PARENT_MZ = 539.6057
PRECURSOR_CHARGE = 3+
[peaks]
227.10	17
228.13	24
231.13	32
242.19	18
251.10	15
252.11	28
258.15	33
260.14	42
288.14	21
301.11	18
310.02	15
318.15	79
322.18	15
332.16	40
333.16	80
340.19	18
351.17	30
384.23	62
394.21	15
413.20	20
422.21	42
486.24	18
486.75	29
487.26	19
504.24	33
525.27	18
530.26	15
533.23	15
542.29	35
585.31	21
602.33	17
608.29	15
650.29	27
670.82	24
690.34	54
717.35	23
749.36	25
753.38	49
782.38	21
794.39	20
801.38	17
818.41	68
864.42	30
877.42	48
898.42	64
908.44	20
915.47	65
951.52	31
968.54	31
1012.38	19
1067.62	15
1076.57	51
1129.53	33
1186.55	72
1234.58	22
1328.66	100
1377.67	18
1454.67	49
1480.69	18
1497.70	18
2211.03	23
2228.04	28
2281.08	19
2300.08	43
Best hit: K(+57.02)GEGLPNFDNNNIK (prob. 15%); or KGE(+57.02)GLPNFDNNNIK (prob. 10%); or (+57.02)-KGEGLPNFDNNNIK (prob. 10%)
Too few site-determining ions to place the modification firmly.
Observed mass: 1615.795 Da
Peak labels, taking the likeliest candidate: y2-18 = 242.19; b5-17 = 525.27; b5 = 542.29; y5-17 = 585.31; y5 = 602.33; y6 = 717.35; b7 = 753.38; y7 = 864.42; b10 = 1129.53

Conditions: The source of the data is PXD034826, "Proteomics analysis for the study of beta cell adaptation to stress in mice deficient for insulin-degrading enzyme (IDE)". The material is from Mus musculus. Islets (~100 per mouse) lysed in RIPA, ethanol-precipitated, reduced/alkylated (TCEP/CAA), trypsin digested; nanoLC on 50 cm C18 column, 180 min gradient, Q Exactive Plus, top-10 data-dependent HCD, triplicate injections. Recorded for this sample: strain: NOD; material: pancreatic islets. The peptides come from proteins digested with trypsin. Note that fragments of known charge are reported as if singly charged.